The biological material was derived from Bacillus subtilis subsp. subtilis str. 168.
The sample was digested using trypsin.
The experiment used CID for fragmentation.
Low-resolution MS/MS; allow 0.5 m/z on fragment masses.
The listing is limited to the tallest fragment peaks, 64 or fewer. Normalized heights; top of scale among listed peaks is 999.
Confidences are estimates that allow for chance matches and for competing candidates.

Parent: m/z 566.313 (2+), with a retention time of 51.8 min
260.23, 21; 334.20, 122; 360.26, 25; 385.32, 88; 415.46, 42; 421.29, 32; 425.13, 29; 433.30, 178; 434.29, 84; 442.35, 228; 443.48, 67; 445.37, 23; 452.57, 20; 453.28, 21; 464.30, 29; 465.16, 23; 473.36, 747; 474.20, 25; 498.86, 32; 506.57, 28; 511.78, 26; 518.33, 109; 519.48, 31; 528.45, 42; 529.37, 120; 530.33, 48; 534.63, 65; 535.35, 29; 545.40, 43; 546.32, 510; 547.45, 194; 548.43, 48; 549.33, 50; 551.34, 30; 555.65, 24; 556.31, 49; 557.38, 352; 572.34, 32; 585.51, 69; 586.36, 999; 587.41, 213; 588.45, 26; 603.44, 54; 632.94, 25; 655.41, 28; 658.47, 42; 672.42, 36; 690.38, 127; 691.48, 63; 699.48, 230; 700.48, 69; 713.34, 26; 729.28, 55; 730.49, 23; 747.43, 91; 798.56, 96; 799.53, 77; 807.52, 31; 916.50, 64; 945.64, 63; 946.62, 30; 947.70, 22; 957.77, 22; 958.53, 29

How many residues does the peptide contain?
The peptide is 11 residues long.

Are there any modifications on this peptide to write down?
Yes, as follows: oxidation on M3.

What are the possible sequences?
SVM[+15.9949]VLGSGPIR
Estimated confidence: 99%

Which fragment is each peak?
385.32 y3 | 442.35 y4 | 529.37 y5 | 586.36 y6 | 699.48 y7 | 798.56 y8 | 945.64 y9 | 473.36 y9++ | 334.20 b3 | 433.30 b4 | 546.32 b5 | 603.44 b6 | 690.38 b7 | 747.43 b8 | 672.42 b7-H2O | 518.33 a5 | 557.38 parent-H2O++ | 443.48 y4 iso1 | 530.33 y5 iso1 | 547.45 b5 iso1 | 587.41 y6 iso1 | 691.48 b7 iso1 | 700.48 y7 iso1 | 946.62 y9 iso1

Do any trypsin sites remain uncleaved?
No site was missed.

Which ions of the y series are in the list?
y3, y4, y5, y6, y7, y8 and y9.

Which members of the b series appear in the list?
b3, b4, b5, b6, b7 and b8.